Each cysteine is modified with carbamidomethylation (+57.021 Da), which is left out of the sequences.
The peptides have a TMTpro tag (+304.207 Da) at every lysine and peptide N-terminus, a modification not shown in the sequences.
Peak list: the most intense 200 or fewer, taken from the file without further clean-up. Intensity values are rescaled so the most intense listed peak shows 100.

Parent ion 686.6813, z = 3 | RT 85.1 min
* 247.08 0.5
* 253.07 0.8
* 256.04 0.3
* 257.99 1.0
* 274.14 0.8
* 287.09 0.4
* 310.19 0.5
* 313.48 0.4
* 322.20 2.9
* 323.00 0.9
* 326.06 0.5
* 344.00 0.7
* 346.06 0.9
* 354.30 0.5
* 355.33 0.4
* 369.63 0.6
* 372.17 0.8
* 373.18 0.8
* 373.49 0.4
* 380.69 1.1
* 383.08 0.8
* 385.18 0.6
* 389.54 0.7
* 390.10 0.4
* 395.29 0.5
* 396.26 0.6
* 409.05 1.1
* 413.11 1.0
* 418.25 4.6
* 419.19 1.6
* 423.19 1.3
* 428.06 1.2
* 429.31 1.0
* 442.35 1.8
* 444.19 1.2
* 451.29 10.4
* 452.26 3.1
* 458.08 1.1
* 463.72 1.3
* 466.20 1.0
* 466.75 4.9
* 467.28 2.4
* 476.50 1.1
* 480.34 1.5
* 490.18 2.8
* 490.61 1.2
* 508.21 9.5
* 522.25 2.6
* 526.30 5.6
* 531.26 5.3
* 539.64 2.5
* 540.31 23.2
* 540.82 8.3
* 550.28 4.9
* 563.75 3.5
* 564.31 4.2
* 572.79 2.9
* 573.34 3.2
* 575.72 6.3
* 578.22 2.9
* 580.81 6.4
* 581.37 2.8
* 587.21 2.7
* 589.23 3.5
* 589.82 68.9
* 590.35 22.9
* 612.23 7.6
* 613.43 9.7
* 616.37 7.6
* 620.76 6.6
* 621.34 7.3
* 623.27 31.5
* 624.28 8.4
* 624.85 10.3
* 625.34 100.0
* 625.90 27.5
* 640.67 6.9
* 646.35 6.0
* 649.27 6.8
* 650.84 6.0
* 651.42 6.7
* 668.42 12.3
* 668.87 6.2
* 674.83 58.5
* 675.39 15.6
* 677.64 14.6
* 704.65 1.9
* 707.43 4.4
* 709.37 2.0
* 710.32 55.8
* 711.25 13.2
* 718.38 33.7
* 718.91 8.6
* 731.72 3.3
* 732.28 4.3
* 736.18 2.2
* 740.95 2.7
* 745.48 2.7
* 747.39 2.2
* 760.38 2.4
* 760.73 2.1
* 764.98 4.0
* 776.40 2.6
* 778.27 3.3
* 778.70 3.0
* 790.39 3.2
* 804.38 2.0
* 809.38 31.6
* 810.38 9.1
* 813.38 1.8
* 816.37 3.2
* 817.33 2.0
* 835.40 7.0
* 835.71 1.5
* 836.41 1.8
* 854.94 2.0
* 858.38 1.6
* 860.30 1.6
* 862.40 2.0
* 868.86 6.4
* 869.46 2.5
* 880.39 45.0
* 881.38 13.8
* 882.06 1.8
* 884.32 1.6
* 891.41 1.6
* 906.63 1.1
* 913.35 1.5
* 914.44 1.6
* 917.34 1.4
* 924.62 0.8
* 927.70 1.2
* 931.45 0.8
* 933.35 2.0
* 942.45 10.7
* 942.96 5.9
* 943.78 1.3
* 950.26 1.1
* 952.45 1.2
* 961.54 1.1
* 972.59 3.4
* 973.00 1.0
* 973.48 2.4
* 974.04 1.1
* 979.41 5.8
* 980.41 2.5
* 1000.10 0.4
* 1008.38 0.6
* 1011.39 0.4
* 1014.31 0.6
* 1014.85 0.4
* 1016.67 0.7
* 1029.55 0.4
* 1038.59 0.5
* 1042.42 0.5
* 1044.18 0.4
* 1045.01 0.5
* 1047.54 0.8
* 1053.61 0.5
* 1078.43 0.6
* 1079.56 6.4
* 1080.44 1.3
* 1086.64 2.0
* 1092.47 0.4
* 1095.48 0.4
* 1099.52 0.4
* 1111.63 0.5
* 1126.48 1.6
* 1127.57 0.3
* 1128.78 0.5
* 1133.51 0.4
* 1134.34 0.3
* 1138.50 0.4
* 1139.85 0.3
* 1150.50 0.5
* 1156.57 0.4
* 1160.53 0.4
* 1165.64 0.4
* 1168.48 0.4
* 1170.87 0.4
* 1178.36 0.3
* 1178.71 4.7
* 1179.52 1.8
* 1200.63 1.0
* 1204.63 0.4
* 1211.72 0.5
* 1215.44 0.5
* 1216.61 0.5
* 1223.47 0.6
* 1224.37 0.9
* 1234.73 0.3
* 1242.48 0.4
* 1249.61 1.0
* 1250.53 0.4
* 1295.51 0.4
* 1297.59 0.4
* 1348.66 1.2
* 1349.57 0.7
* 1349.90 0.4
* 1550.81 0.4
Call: LSGSEGPFVAVSDWM[Oxidation]R
Confidence: 99%
Other possibilities: none in contention
Modified residues: oxidation on M15 | Molecular formula: C85[13C]7H141N21[15N]2O28S | Backbone bonds with an ion: 10 of 15 | Source protein: Pyruvate dehydrogenase E1 component (KY5_2447, A0A291Q7I9) | Species: Streptomyces formicae | Neutral mass: 2057.022 Da | Stretches of unproven order: L1-G6
Fragment annotation: 625.34 (b10 2+), 589.82 (b9 2+), 674.83 (b11 2+), 710.32 (y5), 880.39 (y7), 718.38 (b12 2+), 809.38 (y6), 623.27 (y4), 540.31 (b8 2+), 881.38 (y7 isotope), 711.25 (y5 isotope), 942.45 (b15 2+), 508.21 (y3), 810.38 (y6 isotope), 624.28 (y4 isotope), 616.37 (b10-H2O 2+), 612.23 (y10 2+), 835.40 (b6), 1079.56 (b8), 979.41 (y8), 1178.71 (b9), 563.75 (y9 2+), 322.20 (y2), 980.41 (y8 isotope), 760.38 (b5-H2O), 862.40 (y7-H2O), 1179.52 (b9 isotope), 1080.44 (b8 isotope)

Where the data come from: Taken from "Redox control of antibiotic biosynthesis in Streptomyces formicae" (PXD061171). The biological material was derived from Streptomyces formicae. Sample conditions: material: whole-cell biomass; medium: SFM agar; time: 5 days growth. Cleavage enzyme: trypsin. Spectra were acquired by CID fragmentation; the instrument was Orbitrap Eclipse. Low-resolution MS/MS; allow 0.5 m/z on fragment masses.